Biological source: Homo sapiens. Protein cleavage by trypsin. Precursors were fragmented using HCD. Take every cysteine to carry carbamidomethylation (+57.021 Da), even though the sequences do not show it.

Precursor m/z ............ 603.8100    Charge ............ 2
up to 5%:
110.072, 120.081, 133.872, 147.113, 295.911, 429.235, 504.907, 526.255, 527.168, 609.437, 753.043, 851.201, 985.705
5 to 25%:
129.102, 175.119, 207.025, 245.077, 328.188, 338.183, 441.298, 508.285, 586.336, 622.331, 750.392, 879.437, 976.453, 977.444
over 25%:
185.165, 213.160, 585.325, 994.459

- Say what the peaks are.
  y8 (994.459) | a2 (185.165) | b2 (213.160) | y6 (750.392) | y5 (622.331) | y7 (879.437) | y1 (175.119) | y4 (508.285) | y2 (338.183) | b3 (328.188) | y8-18 (976.453) | internal DQ[Deamidated] (245.077)

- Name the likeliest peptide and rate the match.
  VIDQ[Deamidated]QNGLYR - fairly confident

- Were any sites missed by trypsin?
  None were missed.